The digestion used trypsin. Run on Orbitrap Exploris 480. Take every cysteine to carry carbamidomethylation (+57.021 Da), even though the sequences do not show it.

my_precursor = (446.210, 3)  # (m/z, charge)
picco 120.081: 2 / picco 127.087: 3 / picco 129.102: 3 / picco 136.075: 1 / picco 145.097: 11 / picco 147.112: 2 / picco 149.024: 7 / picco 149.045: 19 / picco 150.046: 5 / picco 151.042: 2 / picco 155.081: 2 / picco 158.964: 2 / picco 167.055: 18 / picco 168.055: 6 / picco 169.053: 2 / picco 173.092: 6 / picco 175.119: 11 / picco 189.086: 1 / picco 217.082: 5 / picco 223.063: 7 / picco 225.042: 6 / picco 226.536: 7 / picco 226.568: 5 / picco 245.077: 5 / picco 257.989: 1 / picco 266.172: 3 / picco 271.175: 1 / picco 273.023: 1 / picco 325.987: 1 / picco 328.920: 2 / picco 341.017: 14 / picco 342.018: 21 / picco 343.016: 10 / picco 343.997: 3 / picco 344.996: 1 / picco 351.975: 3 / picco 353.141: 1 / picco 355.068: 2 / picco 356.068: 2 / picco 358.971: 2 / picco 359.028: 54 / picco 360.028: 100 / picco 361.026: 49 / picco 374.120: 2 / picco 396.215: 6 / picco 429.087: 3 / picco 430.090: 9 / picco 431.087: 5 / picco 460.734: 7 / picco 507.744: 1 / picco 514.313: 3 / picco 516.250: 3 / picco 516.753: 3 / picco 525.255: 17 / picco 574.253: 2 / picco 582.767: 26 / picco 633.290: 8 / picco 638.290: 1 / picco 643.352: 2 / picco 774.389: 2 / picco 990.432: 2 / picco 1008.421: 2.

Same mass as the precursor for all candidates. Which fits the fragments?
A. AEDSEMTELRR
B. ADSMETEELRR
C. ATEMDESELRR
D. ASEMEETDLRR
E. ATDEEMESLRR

Best fit: E
Count of matched b and y ions: 2 for A, 2 for B, 4 for C, 3 for D and 8 for E.

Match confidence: very high
Ions assigned: {"582.767": "y9^2", "525.255": "y8^2", "175.119": "y1", "145.097": "a2", "633.290": "y10^2", "460.734": "y7^2", "396.215": "y6^2", "173.092": "b2", "516.753": "y8-H2O^2 isotope", "514.313": "y4-NH3", "516.250": "y8-H2O^2", "266.172": "y4^2", "374.120": "int(DEE)", "643.352": "y5-NH3", "574.253": "y9-NH3^2", "774.389": "y6-NH3", "155.081": "b2-H2O"}